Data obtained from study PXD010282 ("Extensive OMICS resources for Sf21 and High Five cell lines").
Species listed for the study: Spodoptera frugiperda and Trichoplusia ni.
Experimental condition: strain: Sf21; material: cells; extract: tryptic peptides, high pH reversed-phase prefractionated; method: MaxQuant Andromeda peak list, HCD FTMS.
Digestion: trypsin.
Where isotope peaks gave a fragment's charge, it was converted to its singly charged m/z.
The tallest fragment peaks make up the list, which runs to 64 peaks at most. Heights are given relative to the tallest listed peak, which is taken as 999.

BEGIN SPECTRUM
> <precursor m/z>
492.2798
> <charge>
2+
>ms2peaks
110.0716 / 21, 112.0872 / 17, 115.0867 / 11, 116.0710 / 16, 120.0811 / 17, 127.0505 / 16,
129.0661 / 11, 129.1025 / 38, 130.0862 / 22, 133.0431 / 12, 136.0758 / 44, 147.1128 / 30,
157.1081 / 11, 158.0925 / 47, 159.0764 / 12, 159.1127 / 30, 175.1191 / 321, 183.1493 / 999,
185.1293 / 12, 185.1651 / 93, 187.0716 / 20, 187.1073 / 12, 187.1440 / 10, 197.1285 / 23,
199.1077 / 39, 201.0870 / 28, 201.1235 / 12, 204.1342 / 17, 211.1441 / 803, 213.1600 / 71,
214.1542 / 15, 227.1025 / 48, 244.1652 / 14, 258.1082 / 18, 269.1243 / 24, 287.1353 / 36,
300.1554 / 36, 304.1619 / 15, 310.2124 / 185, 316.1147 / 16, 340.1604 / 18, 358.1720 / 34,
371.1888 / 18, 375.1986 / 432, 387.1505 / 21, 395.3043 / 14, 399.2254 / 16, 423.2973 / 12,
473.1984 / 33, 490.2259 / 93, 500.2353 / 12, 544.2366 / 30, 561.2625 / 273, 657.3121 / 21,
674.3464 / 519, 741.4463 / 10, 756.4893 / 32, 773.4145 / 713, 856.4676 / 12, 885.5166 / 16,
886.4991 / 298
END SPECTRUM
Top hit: PLVLADAER [99%]
Elemental formula: C43H74N12O14
Theoretical neutral mass: 982.5447 Da
Error: +0.3 ppm
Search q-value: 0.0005
From protein: E3 ubiquitin-protein ligase listerin (LOC126912747, A0A9R0EBW1)
Residues: 1405-1413
Precursor neutral mass: 982.545 Da
Marked peaks: 112.09 is imm R-NH3; 157.11 is y1-H2O; 158.09 is y1-NH3; 159.08 is int AD-CO; 175.12 is y1; 183.15 is a2; 185.13 is int LA; 185.17 is int LV-CO; 187.07 is int AD; 201.09 is int AE; 211.14 is b2; 213.16 is int LV; 258.11 is int ADA; 287.14 is y2-NH3; 300.16 is int LAD; 304.16 is y2; 310.21 is b3; 316.11 is int DAE; 358.17 is y3-NH3; 375.20 is y3; 387.15 is int ADAE; 395.30 is a4; 399.23 is int VLAD; 423.30 is b4; 473.20 is y4-NH3; 490.23 is y4; 544.24 is y5-NH3; 561.26 is y5; 674.35 is y6; 773.41 is y7; 886.50 is y8